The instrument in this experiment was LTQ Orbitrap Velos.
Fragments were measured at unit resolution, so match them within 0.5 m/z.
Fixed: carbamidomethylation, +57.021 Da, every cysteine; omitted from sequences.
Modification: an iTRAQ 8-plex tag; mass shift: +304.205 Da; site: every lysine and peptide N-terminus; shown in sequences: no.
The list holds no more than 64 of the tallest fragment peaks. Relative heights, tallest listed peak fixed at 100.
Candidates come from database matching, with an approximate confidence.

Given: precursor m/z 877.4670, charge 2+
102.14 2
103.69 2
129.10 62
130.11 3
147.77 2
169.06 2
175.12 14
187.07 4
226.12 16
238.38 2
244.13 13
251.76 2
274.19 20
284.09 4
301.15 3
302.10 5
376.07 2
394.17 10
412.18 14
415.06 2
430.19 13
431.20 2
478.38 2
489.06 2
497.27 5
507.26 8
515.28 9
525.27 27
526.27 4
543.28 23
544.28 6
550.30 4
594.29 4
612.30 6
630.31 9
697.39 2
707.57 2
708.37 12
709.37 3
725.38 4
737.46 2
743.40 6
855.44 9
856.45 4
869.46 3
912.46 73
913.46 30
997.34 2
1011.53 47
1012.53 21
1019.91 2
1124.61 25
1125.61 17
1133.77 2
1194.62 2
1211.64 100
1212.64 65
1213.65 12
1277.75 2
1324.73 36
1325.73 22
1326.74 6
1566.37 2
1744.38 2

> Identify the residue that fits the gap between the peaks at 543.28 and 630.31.
The residue mass of serine (S) is 87.03, which matches the gap of 87.03.

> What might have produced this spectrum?
AS[Phospho]SLLGSM[Oxidation]KR 90%

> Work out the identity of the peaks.
y1+ (175.12) | y6-H2O++ (497.27) | a2+ (515.28) | b2-H2O+ (525.27) | b2-H2O+ iso1 (526.27) | b2+ (543.28) | b2+ iso1 (544.28) | b3-H2O+ (612.30) | b3+ (630.31) | b4-H2O+ (725.38) | y3-NH3+ (737.46) | b4+ (743.40) | b5+ (856.45) | y6+ (1011.53) | y6+ iso1 (1012.53) | y7+ (1124.61) | y7+ iso1 (1125.61) | y8-NH3+ (1194.62) | y8+ (1211.64) | y8+ iso1 (1212.64)

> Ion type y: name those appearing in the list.
y1, y6, y7 and y8.

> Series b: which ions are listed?
b2, b3, b4 and b5.

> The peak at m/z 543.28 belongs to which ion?
Ion b2+ is the peak at m/z 543.28: the first 2 residues (AS), charge 1+.